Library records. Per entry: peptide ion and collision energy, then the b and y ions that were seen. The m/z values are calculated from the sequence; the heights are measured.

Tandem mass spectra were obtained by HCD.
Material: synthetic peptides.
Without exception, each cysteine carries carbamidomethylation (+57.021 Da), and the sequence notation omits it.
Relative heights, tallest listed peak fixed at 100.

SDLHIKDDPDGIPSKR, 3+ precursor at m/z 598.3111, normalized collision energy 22
175.119	7	y1
203.066	2	b2
244.153	15	y4 2+
329.206	24	y6 2+
386.719	2	y7 2+
435.246	100	y8 2+
453.209	7	b4
462.725	17	b8 2+
487.299	72	y4
492.759	5	y9 2+
511.251	8	b9 2+
550.273	5	y10 2+
566.293	9	b5
568.765	14	b10 2+
597.275	18	b11 2+
600.383	2	y5
614.320	11	y11 2+
653.817	61	b12 2+
657.404	9	y6
670.862	13	y12 2+
739.392	6	y13 2+
772.431	3	y7
809.415	3	b7
809.907	4	b15 2+
869.484	7	y8
924.442	39	b8
1136.522	7	b10
1306.627	4	b12

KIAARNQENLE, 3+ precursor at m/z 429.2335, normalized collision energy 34
148.060	100	y1
242.186	6	b2
261.145	11	y2
270.684	1	b5 2+
313.223	3	b3
327.706	8	b6 2+
391.735	18	b7 2+
456.257	30	b8 2+
487.239	5	y8 2+
513.278	72	b9 2+
569.820	7	b10 2+
782.463	1	b7
911.506	4	b8
1025.549	7	b9

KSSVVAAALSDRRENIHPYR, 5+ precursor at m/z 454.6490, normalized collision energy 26
175.119	3	y1
216.134	1	b2
218.121	22	y3 2+
251.155	1	b5 2+
303.166	1	b3
322.192	1	b7 2+
338.182	3	y2
402.235	24	b4
414.227	6	y9 3+
435.235	11	y3
481.580	2	y11 3+
501.303	9	b5
519.274	8	y12 3+
528.953	1	b15 3+
542.953	22	y13 3+
566.633	56	y14 3+
572.340	3	b6
590.312	100	y15 3+
612.334	9	b17 3+
620.837	2	y9 2+
623.334	33	y16 3+
643.377	1	b7
656.357	9	y17 3+
685.368	3	y18 3+
685.378	3	y5
1029.557	1	b11